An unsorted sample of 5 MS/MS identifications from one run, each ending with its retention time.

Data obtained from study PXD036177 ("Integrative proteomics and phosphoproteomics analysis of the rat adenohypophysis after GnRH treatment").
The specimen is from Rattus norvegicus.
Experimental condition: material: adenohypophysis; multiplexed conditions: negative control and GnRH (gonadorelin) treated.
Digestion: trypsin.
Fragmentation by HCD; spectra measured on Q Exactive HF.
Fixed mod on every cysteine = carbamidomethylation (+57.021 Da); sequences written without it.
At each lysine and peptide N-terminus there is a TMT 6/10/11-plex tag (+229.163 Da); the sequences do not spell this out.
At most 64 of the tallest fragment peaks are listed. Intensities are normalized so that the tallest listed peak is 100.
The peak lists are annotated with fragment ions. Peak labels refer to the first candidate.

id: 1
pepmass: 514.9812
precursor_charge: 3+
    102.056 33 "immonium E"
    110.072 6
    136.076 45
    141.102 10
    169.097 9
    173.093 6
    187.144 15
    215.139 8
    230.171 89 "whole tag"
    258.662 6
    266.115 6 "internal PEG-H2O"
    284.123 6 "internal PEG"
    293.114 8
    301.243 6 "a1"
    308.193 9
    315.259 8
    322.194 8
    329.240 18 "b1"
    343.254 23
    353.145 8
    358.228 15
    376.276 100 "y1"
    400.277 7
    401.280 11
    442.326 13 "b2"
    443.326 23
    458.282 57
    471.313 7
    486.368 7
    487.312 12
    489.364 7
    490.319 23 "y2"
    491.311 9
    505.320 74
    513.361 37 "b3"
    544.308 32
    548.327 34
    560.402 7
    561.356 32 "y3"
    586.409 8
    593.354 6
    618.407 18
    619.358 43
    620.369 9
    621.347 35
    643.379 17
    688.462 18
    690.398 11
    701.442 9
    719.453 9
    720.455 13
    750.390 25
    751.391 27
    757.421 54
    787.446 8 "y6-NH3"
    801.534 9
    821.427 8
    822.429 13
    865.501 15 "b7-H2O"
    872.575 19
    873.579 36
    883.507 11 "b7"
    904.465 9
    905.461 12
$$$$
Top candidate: VLAPEGSVANK
Est. probability: 0.99
RT (min): 32.3

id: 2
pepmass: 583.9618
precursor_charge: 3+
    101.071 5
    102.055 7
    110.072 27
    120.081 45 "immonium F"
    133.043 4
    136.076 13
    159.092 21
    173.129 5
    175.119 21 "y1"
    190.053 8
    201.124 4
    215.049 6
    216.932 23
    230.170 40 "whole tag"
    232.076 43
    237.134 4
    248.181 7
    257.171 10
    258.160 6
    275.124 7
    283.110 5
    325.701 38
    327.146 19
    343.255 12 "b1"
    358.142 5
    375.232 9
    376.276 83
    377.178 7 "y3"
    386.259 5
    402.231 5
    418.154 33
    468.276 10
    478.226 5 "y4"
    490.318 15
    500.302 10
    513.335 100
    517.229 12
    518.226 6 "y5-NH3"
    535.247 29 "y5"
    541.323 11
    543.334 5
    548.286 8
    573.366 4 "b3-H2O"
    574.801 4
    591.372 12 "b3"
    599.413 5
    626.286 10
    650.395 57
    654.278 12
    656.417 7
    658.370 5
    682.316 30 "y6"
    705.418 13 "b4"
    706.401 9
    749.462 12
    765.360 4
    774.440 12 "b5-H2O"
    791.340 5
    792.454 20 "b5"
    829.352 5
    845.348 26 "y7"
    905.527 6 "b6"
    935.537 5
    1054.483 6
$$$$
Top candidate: IFTNSLM(+31.99)FGTSDR
Est. probability: 0.90
RT (min): 47.1

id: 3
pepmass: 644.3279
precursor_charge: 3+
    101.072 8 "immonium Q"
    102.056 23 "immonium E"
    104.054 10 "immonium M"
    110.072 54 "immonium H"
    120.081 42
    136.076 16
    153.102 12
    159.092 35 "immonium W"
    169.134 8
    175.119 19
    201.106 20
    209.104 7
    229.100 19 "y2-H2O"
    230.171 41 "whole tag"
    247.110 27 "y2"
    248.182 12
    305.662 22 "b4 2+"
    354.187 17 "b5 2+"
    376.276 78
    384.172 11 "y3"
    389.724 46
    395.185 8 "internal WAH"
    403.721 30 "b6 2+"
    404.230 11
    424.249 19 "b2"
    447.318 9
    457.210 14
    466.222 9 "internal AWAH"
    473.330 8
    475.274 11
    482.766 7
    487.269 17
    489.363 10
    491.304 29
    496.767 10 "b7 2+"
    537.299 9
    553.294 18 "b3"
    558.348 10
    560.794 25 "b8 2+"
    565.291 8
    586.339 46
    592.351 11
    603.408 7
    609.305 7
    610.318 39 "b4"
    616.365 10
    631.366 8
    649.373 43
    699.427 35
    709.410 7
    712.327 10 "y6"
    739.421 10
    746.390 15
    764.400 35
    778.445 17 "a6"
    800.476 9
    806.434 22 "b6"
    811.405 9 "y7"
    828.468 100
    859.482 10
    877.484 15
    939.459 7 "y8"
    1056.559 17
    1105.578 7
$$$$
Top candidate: GHEGPVWQVAWAHPM
Est. probability: 0.99
RT (min): 44.9

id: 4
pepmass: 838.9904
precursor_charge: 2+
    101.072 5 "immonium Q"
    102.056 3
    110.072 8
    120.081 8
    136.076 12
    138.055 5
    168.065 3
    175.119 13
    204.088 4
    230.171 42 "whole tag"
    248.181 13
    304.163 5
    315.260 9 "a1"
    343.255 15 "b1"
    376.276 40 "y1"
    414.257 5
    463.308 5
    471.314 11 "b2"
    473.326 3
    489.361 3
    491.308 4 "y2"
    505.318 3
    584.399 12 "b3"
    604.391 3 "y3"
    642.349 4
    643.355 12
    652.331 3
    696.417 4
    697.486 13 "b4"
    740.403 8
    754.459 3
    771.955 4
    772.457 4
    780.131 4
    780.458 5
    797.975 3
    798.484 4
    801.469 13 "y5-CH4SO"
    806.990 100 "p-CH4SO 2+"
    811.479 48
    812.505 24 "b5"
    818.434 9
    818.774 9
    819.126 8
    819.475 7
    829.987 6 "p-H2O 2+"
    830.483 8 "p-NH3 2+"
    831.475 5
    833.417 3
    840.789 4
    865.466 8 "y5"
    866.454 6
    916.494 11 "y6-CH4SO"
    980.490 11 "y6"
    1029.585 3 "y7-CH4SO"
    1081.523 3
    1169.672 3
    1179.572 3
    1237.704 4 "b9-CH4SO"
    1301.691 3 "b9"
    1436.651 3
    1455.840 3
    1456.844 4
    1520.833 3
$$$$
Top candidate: IQLIN(+0.98)NM(+15.99)LDK
Est. probability: 0.99
RT (min): 45.7

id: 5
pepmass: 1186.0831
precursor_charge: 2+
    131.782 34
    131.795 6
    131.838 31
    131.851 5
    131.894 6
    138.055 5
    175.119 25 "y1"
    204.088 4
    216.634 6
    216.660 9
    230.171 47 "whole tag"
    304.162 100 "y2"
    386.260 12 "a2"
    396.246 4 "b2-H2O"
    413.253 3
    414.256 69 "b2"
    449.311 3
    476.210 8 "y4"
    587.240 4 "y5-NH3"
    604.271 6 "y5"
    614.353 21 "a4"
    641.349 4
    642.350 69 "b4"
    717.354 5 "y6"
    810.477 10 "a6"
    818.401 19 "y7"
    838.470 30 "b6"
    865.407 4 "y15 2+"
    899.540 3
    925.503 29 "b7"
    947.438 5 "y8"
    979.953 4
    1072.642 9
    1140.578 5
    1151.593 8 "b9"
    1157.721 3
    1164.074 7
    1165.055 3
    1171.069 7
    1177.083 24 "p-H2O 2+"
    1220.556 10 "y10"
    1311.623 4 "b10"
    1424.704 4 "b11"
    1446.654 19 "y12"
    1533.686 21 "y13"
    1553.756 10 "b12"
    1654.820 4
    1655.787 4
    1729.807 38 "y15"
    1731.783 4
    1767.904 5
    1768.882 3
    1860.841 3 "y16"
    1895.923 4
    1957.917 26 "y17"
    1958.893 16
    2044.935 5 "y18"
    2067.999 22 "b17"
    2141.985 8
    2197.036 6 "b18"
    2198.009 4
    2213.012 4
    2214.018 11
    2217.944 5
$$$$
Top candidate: PSPMPVSPECLETLQGDER
Est. probability: 0.99
RT (min): 45.7